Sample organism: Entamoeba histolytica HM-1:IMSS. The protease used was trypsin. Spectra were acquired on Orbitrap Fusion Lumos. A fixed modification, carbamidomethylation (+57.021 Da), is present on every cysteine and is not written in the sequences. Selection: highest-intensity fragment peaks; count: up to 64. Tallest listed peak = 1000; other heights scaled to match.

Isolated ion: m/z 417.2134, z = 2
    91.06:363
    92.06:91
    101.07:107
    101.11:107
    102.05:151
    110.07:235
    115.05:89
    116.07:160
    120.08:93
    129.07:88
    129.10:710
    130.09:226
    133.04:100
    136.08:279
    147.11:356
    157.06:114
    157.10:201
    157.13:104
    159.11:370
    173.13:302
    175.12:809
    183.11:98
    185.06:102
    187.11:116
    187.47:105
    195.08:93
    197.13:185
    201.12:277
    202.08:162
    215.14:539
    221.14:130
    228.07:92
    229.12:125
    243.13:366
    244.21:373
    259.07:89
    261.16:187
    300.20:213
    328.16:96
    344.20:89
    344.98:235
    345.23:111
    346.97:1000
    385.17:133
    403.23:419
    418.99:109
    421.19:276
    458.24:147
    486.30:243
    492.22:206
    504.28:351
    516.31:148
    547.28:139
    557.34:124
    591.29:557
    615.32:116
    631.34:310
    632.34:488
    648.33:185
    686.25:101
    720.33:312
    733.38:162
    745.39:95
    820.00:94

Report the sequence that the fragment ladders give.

Precursor at m/z 417.2134 and 2+, hence neutral mass 832.412 Da.

Series: y; read from: C-terminus; start: water plus a proton (19.018):
y1 147.11: +128.09 = K
y? 261.16: +114.05 = maybe N, or G + G
y? 421.19: +160.03 = C(+57.02)
y? 492.22: +71.03 = A
y? 591.29: +99.07 = V
y? 720.33: +129.04 = E
Beyond the last y ion, up to the whole peptide (MH+): 113.09 = L/I

From these steps alone: LEVAC[114.05]K. L is written for L/I.

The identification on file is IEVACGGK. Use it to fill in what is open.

Gap 114.05 -> GG (114.043)
Its calculated mass is 832.411 Da, and the precursor gives 832.412.

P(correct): 99%
Fragment matches:
* 101.11 = imm K
* 102.05 = imm E
* 129.10 = y1-H2O
* 130.09 = y1-NH3
* 133.04 = imm C(cam)
* 147.11 = y1
* 187.11 = y2-NH3
* 215.14 = a2
* 243.13 = b2
* 261.16 = y3
* 421.19 = y4
* 492.22 = y5
* 591.29 = y6
* 720.33 = y7